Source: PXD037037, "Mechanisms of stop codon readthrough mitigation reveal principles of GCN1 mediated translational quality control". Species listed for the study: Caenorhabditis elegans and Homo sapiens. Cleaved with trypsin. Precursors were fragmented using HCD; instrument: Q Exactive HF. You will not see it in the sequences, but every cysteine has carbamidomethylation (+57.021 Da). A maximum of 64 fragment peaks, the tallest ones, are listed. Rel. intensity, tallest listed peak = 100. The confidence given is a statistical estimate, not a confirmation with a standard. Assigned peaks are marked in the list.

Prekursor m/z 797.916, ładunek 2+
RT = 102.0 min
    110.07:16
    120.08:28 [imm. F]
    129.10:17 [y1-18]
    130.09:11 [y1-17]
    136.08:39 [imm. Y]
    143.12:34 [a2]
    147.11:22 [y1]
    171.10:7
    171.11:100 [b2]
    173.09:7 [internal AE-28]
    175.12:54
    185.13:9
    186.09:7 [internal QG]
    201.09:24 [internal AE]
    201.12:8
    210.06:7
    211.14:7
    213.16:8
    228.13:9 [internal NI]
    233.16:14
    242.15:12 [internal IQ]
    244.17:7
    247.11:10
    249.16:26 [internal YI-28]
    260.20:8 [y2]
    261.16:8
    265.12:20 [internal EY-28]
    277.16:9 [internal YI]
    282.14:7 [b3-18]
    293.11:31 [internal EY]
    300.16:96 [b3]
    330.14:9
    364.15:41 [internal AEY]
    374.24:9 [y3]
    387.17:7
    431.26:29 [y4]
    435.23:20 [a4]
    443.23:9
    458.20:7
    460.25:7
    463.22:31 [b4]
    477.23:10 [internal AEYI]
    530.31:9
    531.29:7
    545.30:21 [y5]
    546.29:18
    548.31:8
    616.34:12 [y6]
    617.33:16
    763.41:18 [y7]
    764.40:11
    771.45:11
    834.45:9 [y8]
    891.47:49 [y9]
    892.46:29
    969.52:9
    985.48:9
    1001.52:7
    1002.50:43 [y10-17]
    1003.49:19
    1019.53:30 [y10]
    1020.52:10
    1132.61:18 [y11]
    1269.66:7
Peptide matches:
1. VAEYIQGAFANGNIK | high, 99%
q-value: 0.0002
Species: Caenorhabditis elegans
Neutral mass: 1593.817 Da
Order not fixed by the main ion series: V1-A2